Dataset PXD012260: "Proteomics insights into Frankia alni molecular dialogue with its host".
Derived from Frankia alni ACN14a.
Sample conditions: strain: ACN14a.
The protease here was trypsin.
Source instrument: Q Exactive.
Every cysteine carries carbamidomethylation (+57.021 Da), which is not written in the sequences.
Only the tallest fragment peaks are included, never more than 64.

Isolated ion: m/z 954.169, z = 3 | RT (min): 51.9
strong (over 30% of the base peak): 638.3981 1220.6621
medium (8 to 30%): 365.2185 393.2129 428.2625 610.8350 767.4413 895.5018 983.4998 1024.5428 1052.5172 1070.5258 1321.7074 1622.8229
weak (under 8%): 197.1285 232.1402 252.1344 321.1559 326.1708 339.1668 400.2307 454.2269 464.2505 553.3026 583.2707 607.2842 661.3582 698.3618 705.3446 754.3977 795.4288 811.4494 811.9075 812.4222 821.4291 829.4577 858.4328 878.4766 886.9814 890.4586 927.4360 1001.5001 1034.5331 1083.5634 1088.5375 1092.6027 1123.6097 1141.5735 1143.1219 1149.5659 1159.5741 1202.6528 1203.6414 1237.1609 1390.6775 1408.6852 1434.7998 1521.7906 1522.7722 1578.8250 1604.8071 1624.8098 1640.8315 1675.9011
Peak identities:
1220.6621	y11+
638.3981	y6+
1024.5428	y9+
1070.5258	b11-H2O+
428.2625	y4+
610.8350	y11++
1321.7074	y12+
895.5018	y8+
393.2129	b4-H2O+
767.4413	y7+
1622.8229	b17-H2O+
983.4998	b20++
1123.6097	y10+
464.2505	b5-H2O+
583.2707	int PVEQE
197.1285	int PV
661.3582	y12++
1640.8315	b17+
886.9814	y17++
326.1708	int PVE
232.1402	y2+
1088.5375	b11+
1408.6852	b15-H2O+
252.1344	int PPG
811.4494	b8-H2O+
1675.9011	y16+
698.3618	b7-H2O+
607.2842	int PHIGDS
454.2269	int PVEQ
878.4766	y8-NH3+
553.3026	y10-H2O++
1434.7998	y13+
829.4577	b8+
811.9075	b17-H2O++
339.1668	int SPPG
1001.5001	b10+
1202.6528	y11-H2O+
1203.6414	y11-NH3+
Putative peptide: EPALAPHIGDSPPGSLTPVEQEPLPVGR (0.99)
PTMs: none | Molecular formula: C127H202N34O41 | Explained intensity: 78% | Bond coverage: 14 of 27 | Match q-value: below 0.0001 | Protein: Uncharacterized protein (FRAAL6028, Q0RD22) | Position in protein: 36-63 | Organism: Frankia alni | Residues the ladder does not order: E1-I8, G9-D10, P13-S15, P23-L24, P25-V26, G27-R28